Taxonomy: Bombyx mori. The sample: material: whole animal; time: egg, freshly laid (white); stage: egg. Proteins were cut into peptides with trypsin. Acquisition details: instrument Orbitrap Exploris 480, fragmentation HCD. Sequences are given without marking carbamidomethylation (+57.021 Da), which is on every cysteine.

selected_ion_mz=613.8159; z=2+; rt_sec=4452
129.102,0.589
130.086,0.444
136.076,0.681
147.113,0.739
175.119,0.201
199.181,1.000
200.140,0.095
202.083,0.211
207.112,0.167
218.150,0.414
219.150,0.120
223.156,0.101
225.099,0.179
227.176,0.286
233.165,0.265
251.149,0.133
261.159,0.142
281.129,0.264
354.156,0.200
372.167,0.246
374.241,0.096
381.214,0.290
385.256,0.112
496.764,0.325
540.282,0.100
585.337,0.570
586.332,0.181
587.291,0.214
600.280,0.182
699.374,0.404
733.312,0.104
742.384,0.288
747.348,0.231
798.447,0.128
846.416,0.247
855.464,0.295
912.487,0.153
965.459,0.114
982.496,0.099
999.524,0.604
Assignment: FSHLDFVYAK [0.99]
Mods: none
Precursor error: +3.3 ppm
Cleavages seen: 9 of 9
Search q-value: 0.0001
Measured neutral mass: 1225.617 Da
Order not fixed by the main ion series: none
Peak assignments:
129.102	y1-18
130.086	y1-17
136.076	imm Y
147.113	y1
200.140	y2-18
207.112	a2
218.150	y2
223.156	internal-HL-28
225.099	internal-SH
251.149	internal-HL
354.156	b3-18
372.167	b3
381.214	y3
496.764	y8(2+)
540.282	y9(2+)
600.280	b5
742.384	y6
747.348	b6
846.416	b7
855.464	y7